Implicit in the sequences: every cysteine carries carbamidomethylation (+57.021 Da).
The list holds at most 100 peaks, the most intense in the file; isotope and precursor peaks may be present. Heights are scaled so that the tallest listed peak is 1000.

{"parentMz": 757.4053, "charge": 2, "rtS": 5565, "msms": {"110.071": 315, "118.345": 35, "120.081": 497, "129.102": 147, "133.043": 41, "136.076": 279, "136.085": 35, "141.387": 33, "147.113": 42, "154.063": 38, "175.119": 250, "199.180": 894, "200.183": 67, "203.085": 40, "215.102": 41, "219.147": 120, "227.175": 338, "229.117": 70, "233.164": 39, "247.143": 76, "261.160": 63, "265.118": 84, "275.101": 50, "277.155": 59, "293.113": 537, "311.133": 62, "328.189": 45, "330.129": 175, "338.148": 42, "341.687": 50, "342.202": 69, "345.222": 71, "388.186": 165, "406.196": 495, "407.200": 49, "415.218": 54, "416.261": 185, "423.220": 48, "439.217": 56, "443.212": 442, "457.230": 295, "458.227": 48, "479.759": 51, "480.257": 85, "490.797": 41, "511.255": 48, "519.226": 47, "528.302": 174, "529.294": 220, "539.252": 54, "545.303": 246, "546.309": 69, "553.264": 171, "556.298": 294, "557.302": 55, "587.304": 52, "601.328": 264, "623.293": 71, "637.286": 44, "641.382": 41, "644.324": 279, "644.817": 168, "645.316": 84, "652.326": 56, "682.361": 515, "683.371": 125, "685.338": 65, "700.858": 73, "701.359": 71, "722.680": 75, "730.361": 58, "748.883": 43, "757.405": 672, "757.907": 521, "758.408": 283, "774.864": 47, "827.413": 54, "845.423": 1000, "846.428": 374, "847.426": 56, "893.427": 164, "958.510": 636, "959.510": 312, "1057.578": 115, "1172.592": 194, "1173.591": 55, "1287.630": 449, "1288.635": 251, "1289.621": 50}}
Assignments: 175.119 y1+; 345.222 y3+; 416.261 y4+; 545.303 y5+; 682.361 y6+; 341.687 y6++; 845.423 y7+; 423.220 y7++; 958.510 y8+; 479.759 y8++; 1057.578 y9+; 529.294 y9++; 1172.592 y10+; 1287.630 y11+; 644.324 y11++; 700.858 y12++; 227.175 b2+; 342.202 b3+; 457.230 b4+; 556.298 b5+; 827.413 y7-H2O+; 439.217 b4-H2O+; 199.180 a2+; 528.302 a5+; 748.883 p-NH3++; 757.405 p++; 215.102 internal-DV; 229.117 internal-ID; 277.155 internal-IY; 328.189 internal-DVI; 330.129 internal-DDV; 338.148 internal-HEA; 443.212 internal-IDDV; 110.071 H immonium; 136.076 Y immonium; 200.183 a2+ 13C; 546.309 y5+ 13C; 557.302 b5+ 13C; 683.371 y6+ 13C; 701.359 y12++ 13C; 757.907 p++ 13C; 758.408 p++ 13C2; 846.428 y7+ 13C; 847.426 y7+ 13C2; 959.510 y8+ 13C; 1173.591 y10+ 13C; 1288.635 y11+ 13C
Best match: LIDDVIYHEAAVR
Est. probability: 0.99
Elemental formula: C68H108N18O21; Calculated mass: 1512.7936 Da; Matched intensity: 71%; Protein: Stalled ribosome sensor GCN1 (GCN1, Q92616); Location: 1164-1176; Precursor neutral mass: 1512.796 Da

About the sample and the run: Source organism: Homo sapiens. Recorded for this sample: strain: K562; treatment: none (nuclear proteome); extract: nuclear extract, FASP digest; method: label-free, SAX fractionation; fraction: SAX pH 5. Fragmentation used: HCD.